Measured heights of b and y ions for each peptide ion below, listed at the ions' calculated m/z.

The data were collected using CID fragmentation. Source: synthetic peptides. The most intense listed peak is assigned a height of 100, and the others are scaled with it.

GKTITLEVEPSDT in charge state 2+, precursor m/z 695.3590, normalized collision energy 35
[
235.092,2.0 = y2;
322.124,3.0 = y3;
400.255,6.0 = b4;
419.177,78.0 = y4;
486.274,3.0 = b9^2+;
501.303,7.0 = b5;
534.800,2.0 = b10^2+;
548.220,33.0 = y5;
578.316,5.0 = b11^2+;
614.387,38.0 = b6;
635.830,100.0 = b12^2+;
647.288,13.0 = y6;
666.848,7.0 = y12^2+;
743.430,18.0 = b7;
776.331,28.0 = y7;
842.498,55.0 = b8;
889.415,10.0 = y8;
971.541,98.0 = b9;
990.463,9.0 = y9;
1068.594,2.0 = b10;
1103.547,2.0 = y10;
1155.626,6.0 = b11;
1204.594,2.0 = y11;
1270.652,2.0 = b12
]

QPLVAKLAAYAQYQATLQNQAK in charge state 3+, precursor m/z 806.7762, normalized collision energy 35
[
346.208,8.1 = y3;
401.725,2.7 = y7^2+;
460.251,59.5 = y4;
501.272,10.8 = y9^2+;
509.308,2.7 = b5;
563.835,5.4 = b11^2+;
582.804,27.0 = y10^2+;
588.310,75.7 = y5;
646.833,10.8 = y11^2+;
682.352,16.2 = y12^2+;
701.394,86.5 = y6;
709.396,16.2 = b13^2+;
750.487,16.2 = b7;
763.884,8.1 = y13^2+;
773.425,24.3 = b14^2+;
799.402,5.4 = y14^2+;
802.442,5.4 = y7;
821.524,5.4 = b8;
834.921,8.1 = y15^2+;
859.467,18.9 = b16^2+;
873.479,100.0 = y8;
891.463,2.7 = y16^2+;
892.561,8.1 = b9;
916.009,13.5 = b17^2+;
955.510,5.4 = y17^2+;
980.039,37.8 = b18^2+;
991.029,8.1 = y18^2+;
1001.537,64.8 = y9;
1037.060,13.5 = b19^2+;
1040.563,10.8 = y19^2+;
1055.625,8.1 = b10;
1097.105,27.0 = y20^2+;
1101.089,8.1 = b20^2+;
1126.662,5.4 = b11;
1136.608,21.6 = b21^2+;
1164.601,37.8 = y10;
1254.720,5.4 = b12;
1292.659,8.1 = y11;
1363.696,5.4 = y12
]

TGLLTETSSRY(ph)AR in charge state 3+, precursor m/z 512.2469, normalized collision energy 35
[
159.076,3.0 = b2;
272.160,18.0 = b3;
366.663,1.0 = y5^2+;
385.245,8.0 = b4;
410.179,2.0 = y6^2+;
460.703,7.0 = y7^2+;
486.292,2.0 = b5;
525.224,8.0 = y8^2+;
575.748,85.0 = y9^2+;
632.290,100.0 = y10^2+;
680.811,1.0 = b12^2+;
688.832,37.0 = y11^2+;
717.343,11.0 = y12^2+
]

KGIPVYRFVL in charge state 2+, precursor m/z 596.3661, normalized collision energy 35
[
299.208,12.0 = b3;
447.266,8.0 = y7^2+;
481.285,4.0 = b8^2+;
495.329,3.0 = b5;
503.808,3.0 = y8^2+;
530.819,17.0 = b9^2+;
532.319,1.0 = y9^2+;
534.340,4.0 = y4;
658.392,2.0 = b6;
697.403,6.0 = y5;
796.472,4.0 = y6;
814.493,1.0 = b7;
893.524,100.0 = y7;
1006.608,3.0 = y8;
1063.630,17.0 = y9
]

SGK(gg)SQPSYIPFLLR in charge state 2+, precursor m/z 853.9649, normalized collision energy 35
[
288.203,2.0 = y2;
387.199,12.0 = b3;
401.287,2.0 = y3;
474.231,7.0 = b4;
475.222,2.0 = b8^2+;
548.355,2.0 = y4;
602.289,38.0 = b5;
645.408,85.0 = y5;
699.342,2.0 = b6;
758.492,15.0 = y6;
766.909,4.0 = b13^2+;
781.938,10.0 = y12^2+;
786.374,3.0 = b7;
810.449,2.0 = y13^2+;
921.556,5.0 = y7;
949.437,8.0 = b8;
1008.588,9.0 = y8;
1062.521,44.0 = b9;
1105.641,100.0 = y9;
1233.699,9.0 = y10;
1306.643,2.0 = b11;
1320.731,14.0 = y11;
1419.727,3.0 = b12;
1532.811,4.0 = b13
]

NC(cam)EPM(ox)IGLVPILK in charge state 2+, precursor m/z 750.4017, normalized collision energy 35
[
260.197,5.0 = y2;
275.081,17.0 = b2;
404.123,26.0 = b3;
470.334,77.0 = y4;
548.844,18.0 = y10^2+;
569.402,14.0 = y5;
613.365,1.0 = y11^2+;
648.212,3.0 = b5;
682.486,4.0 = y6;
693.380,6.0 = y12^2+;
739.508,30.0 = y7;
761.296,5.0 = b6;
818.317,2.0 = b7;
852.592,6.0 = y8;
931.401,7.0 = b8;
999.627,2.0 = y9;
1030.470,49.0 = b9;
1096.680,100.0 = y10;
1225.722,16.0 = y11;
1240.606,3.0 = b11;
1353.691,3.0 = b12
]

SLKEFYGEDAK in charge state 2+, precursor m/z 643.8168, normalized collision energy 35
[
201.123,3.0 = b2;
218.150,34.0 = y2;
329.218,3.0 = b3;
333.177,9.0 = y3;
413.211,2.0 = b7^2+;
458.261,8.0 = b4;
462.219,2.0 = y4;
519.241,25.0 = y5;
535.245,2.0 = b9^2+;
543.759,1.0 = y9^2+;
570.764,2.0 = b10^2+;
605.329,9.0 = b5;
682.304,28.0 = y6;
768.393,12.0 = b6;
825.414,3.0 = b7;
829.373,50.0 = y7;
954.457,11.0 = b8;
958.415,27.0 = y8;
1069.484,100.0 = b9;
1140.521,24.0 = b10
]

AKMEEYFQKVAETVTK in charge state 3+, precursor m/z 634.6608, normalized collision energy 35
[
200.139,3.0 = b2;
248.160,2.0 = y2;
331.180,1.0 = b3;
438.263,2.0 = y8^2+;
448.277,4.0 = y4;
575.827,2.0 = y10^2+;
577.319,3.0 = y5;
578.279,1.0 = b9^2+;
589.265,3.0 = b5;
627.813,4.0 = b10^2+;
648.356,11.0 = y6;
657.359,8.0 = y11^2+;
721.880,9.0 = y12^2+;
727.853,2.0 = b12^2+;
747.425,12.0 = y7;
752.328,2.0 = b6;
778.377,2.0 = b13^2+;
786.401,18.0 = y13^2+;
827.911,3.0 = b14^2+;
851.921,100.0 = y14^2+;
875.520,4.0 = y8;
878.435,2.0 = b15^2+;
899.397,3.0 = b7;
1003.578,1.0 = y9;
1027.455,4.0 = b8;
1155.550,1.0 = b9
]

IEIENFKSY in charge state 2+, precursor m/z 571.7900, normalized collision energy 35
[
182.081,10.0 = y1;
243.134,55.0 = b2;
269.113,23.0 = y2;
356.218,9.0 = b3;
397.208,13.0 = y3;
450.727,13.0 = y7^2+;
481.253,9.0 = b8^2+;
485.261,10.0 = b4;
515.248,2.0 = y8^2+;
544.277,15.0 = y4;
599.304,4.0 = b5;
658.320,23.0 = y5;
746.372,14.0 = b6;
787.362,36.0 = y6;
874.467,23.0 = b7;
900.446,100.0 = y7;
961.499,20.0 = b8;
1029.489,7.0 = y8
]

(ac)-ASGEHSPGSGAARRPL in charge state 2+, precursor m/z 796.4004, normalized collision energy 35
[
383.162,1.0 = b8^2+;
385.256,5.0 = y3;
491.283,4.0 = y10^2+;
524.210,27.0 = b5;
526.226,2.0 = b12^2+;
534.799,5.0 = y11^2+;
541.357,1.0 = y4;
603.329,67.0 = y12^2+;
611.242,32.0 = b6;
612.394,6.0 = y5;
667.850,4.0 = y13^2+;
682.327,33.0 = b14^2+;
683.431,4.0 = y6;
696.361,4.0 = y14^2+;
708.295,3.0 = b7;
730.853,23.0 = b15^2+;
740.453,100.0 = y7;
765.316,4.0 = b8;
827.485,2.0 = y8;
852.348,2.0 = b9;
884.506,2.0 = y9;
909.370,1.0 = b10;
980.407,3.0 = b11;
981.559,19.0 = y10;
1051.444,22.0 = b12;
1068.591,7.0 = y11;
1207.545,5.0 = b13
]

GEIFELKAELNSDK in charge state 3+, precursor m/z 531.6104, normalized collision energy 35
[
187.071,7.0 = b2;
300.155,9.0 = b3;
388.693,2.0 = y7^2+;
409.226,2.0 = b7^2+;
444.745,2.0 = b8^2+;
447.224,3.0 = b4;
452.740,3.0 = y8^2+;
463.215,4.0 = y4;
509.282,15.0 = y9^2+;
565.808,3.0 = b10^2+;
573.804,13.0 = y10^2+;
576.266,6.0 = b5;
622.830,1.0 = b11^2+;
647.338,100.0 = y11^2+;
666.346,1.0 = b12^2+;
689.350,4.0 = b6;
703.880,71.0 = y12^2+;
723.859,2.0 = b13^2+;
776.378,4.0 = y7
]

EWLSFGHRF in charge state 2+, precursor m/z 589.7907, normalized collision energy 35
[
166.086,1.0 = y1;
316.129,18.0 = b2;
322.187,17.0 = y2;
375.688,13.0 = y6^2+;
429.213,11.0 = b3;
432.230,27.0 = y7^2+;
459.246,18.0 = y3;
507.251,100.0 = b8^2+;
516.268,84.0 = y4;
525.269,27.0 = y8^2+;
663.336,41.0 = y5;
720.335,5.0 = b6;
750.368,82.0 = y6;
857.394,8.0 = b7;
863.452,44.0 = y7;
1013.495,11.0 = b8;
1049.532,2.0 = y8
]

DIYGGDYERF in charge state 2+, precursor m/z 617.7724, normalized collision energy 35
[
229.118,11.0 = b2;
322.187,6.0 = y2;
392.182,9.0 = b3;
393.674,4.0 = y6^2+;
449.203,6.0 = b4;
451.230,5.0 = y3;
503.717,100.0 = y8^2+;
506.225,2.0 = b5;
535.233,11.0 = b9^2+;
729.320,5.0 = y5;
784.315,2.0 = b7;
786.342,15.0 = y6;
843.363,41.0 = y7;
913.357,2.0 = b8;
1006.427,37.0 = y8;
1069.458,4.0 = b9
]